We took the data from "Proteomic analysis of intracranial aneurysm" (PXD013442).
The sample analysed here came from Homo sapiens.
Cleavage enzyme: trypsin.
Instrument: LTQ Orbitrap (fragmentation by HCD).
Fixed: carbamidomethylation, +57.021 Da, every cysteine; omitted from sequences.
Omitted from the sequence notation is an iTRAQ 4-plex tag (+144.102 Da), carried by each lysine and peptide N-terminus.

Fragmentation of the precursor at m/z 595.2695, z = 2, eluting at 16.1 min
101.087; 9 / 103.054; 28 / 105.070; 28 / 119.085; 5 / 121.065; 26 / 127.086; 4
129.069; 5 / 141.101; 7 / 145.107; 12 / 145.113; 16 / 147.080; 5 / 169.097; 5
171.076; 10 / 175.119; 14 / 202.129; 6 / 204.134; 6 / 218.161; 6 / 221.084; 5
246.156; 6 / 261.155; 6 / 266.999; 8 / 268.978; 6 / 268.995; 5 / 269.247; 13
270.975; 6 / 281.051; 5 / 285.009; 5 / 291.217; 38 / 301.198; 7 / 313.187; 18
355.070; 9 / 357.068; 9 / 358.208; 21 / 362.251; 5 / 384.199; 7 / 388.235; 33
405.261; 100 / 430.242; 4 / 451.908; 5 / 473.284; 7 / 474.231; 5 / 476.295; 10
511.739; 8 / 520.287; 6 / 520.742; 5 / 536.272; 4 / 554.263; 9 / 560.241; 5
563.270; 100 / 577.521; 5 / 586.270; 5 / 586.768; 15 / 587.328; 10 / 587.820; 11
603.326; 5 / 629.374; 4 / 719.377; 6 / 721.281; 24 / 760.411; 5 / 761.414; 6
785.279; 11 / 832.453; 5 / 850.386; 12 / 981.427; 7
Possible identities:
1. M[Oxidation]SCMDNK (prob. 75%)
2. MSCM[Oxidation]DNK (prob. 15%)
These differ only in where the modification sits.
Peak annotations (top candidate):
mz,ion
291.217,y1
405.261,y2
520.287,y3
785.279,b5
388.235,y2-NH3
721.281,b5-CH4SO
563.270,precursor-CH4SO++
586.270,precursor-H2O++